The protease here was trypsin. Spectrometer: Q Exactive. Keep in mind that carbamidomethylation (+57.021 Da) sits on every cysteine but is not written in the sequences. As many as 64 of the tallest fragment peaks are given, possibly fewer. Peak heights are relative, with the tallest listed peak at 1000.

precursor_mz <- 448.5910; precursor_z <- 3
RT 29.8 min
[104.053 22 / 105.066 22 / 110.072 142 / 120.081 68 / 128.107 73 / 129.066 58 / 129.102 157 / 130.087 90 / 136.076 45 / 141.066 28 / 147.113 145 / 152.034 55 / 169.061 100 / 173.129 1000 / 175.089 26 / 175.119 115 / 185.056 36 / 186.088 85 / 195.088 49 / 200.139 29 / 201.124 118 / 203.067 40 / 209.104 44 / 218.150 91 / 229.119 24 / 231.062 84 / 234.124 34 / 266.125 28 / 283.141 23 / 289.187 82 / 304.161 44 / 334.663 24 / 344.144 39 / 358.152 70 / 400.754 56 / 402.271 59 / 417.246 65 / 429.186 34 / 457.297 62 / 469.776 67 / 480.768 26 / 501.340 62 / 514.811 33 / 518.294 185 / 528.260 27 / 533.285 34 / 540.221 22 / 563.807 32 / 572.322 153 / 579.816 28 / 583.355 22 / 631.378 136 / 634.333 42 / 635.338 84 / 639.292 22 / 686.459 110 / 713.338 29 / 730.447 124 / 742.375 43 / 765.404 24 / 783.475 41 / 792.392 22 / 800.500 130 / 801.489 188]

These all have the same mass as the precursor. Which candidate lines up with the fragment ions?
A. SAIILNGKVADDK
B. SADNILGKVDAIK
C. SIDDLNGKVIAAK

Selected: C, SIDDLNGKVIAAK. Ion matches (b and y): 1 for A, 2 for B and 13 for C.

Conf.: secure, 99%
Peak identities: 147.113 [y1+], 218.150 [y2+], 289.187 [y3+], 402.271 [y4+], 501.340 [y5+], 686.459 [y7+], 800.500 [y8+], 400.754 [y8++], 457.297 [y9++], 514.811 [y10++], 572.322 [y11++], 201.124 [b2+], 563.807 [b11++], 129.102 [y1-H2O+], 130.087 [y1-NH3+], 200.139 [y2-H2O+], 783.475 [y8-NH3+], 173.129 [a2+], 203.067 [DD-CO internal], 229.119 [ID internal], 231.062 [DD internal], 344.144 [IDD internal]
Another precursor seems to contribute: GQYGHAVITLER (3+, m/z 448.57): 175.119 [y1+], 186.088 [b2+], 304.161 [y2+], 417.246 [y3+], 518.294 [y4+], 631.378 [y5+], 713.338 [b7+], 730.447 [y6+], 801.489 [y7+]